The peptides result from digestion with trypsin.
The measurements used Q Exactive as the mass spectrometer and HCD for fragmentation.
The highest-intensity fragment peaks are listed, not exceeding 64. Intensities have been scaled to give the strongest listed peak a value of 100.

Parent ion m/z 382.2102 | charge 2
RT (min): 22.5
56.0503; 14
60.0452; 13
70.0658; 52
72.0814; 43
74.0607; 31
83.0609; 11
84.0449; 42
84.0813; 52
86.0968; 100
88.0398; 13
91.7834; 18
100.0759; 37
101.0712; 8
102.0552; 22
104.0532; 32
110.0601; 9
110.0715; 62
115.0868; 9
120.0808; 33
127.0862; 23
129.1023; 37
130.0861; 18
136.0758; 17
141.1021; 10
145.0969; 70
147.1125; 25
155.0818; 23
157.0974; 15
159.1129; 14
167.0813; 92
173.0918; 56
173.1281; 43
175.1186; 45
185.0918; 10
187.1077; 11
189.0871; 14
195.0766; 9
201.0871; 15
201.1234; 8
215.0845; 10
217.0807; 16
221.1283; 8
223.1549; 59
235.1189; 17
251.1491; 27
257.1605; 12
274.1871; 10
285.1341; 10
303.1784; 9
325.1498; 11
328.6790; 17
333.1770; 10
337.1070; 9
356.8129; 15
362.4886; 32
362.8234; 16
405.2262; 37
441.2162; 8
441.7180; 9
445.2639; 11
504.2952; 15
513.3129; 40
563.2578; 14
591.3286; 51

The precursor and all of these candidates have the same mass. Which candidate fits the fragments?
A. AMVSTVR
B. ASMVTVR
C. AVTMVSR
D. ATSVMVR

Selected: D, ATSVMVR. The matched b and y ions number 2 for A, 3 for B, 1 for C and 6 for D.

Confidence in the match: 0.99
Ion assignments: 175.1186 -> y1; 274.1871 -> y2; 405.2262 -> y3; 504.2952 -> y4; 591.3286 -> y5; 173.0918 -> b2; 257.1605 -> y2-NH3; 155.0818 -> b2-H2O; 145.0969 -> a2; 60.0452 -> imm(S); 72.0814 -> imm(V); 74.0607 -> imm(T); 104.0532 -> imm(M)